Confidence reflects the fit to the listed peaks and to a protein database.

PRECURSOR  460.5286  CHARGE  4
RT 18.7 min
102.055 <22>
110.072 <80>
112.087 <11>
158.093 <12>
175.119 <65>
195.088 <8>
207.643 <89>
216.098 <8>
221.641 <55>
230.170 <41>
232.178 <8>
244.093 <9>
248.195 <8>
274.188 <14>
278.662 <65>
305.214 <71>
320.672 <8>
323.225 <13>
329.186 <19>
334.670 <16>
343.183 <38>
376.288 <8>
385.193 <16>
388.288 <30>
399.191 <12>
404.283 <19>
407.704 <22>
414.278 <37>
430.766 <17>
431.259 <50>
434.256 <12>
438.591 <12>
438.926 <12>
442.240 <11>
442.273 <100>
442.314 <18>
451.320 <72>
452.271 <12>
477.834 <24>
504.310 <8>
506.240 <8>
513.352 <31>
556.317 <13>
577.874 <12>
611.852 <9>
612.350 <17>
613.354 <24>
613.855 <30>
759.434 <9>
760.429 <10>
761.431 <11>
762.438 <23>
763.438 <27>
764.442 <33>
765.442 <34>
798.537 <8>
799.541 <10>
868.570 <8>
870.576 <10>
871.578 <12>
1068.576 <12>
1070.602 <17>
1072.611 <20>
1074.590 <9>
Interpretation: [+304.2071]-HNEEAAK[+304.2071]K[+304.2071] [very strong]
Modified residues: a TMTpro tag on the N-terminus, a TMTpro tag on K7 and a TMTpro tag on K8
Monoisotopic mass: 1838.0832 Da
Precursor mass error: +1.1 ppm
Measured neutral mass: 1838.085 Da
Order not fixed by the main ion series: none
Annotation: 102.06 immonium E; 110.07 immonium H; 221.64 b1²⁺; 278.66 b2²⁺; 305.21 whole tag; 334.67 b3-NH3²⁺; 343.18 b3²⁺; 399.19 b4-NH3²⁺; 407.70 b4²⁺; 414.28 a1; 442.27 b1; 442.31 y2²⁺; 451.32 y1; 477.83 y3²⁺; 513.35 y4²⁺; 556.32 b2; 577.87 y5²⁺

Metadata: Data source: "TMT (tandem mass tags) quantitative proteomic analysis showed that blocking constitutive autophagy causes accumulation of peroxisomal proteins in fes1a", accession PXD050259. The origin of the sample is Arabidopsis thaliana. Recorded for this sample: material: seedlings; medium: MS solid medium. Digestion: trypsin. The measurements used Q Exactive HF as the mass spectrometer and HCD for fragmentation.